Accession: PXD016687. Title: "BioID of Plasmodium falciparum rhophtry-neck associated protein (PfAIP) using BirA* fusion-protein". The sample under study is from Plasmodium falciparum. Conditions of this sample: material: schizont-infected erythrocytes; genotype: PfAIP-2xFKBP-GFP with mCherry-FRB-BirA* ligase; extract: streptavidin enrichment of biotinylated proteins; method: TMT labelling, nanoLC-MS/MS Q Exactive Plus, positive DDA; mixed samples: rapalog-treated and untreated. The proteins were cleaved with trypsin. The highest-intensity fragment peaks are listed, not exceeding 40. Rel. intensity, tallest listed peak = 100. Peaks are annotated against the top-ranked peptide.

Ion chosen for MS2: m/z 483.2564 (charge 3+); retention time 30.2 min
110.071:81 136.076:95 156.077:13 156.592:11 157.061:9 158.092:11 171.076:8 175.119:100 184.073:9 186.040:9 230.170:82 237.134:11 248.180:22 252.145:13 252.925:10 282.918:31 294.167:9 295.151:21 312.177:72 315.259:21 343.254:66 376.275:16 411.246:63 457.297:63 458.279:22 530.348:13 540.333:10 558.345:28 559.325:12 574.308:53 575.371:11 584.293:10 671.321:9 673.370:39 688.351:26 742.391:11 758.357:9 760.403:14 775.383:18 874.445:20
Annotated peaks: y1 +R = 175.12 | y2 +H = 312.18 | y2(2+) = 156.59 | y3 +V = 411.25 | y4 +Y = 574.31 | y5 +N = 688.35 | y6 +S = 775.38 | b1 +(tmt)-I = 343.25 | b2 +N = 457.30 | b3 +T = 558.35 | b4 +N(deam) = 673.37 | b5 +S = 760.40 | b6 +N = 874.45 | y1-NH3 = 158.09 | y2-H2O = 294.17 | y2-NH3 = 295.15 | y5-NH3 = 671.32 | y6-NH3 = 758.36 | b3-H2O = 540.33 | b5-H2O = 742.39 | a1 = 315.26 | a3 = 530.35 | int(VH) = 237.13 | H immonium = 110.07 | Y immonium = 136.08 | whole tag = 230.17
Proposed sequence: (tmt)-INTN(deam)SNYVHR
Confidence: 98%
Modified residues: a TMT 6/10/11-plex tag on the N-terminus and deamidation on N4 | Calculated monoisotopic mass: 1446.7418 Da | Precursor mass error: +3.8 ppm | Explained intensity: 83% | Bonds covered: 9 of 9 | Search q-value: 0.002 | Residues the ladder does not order: none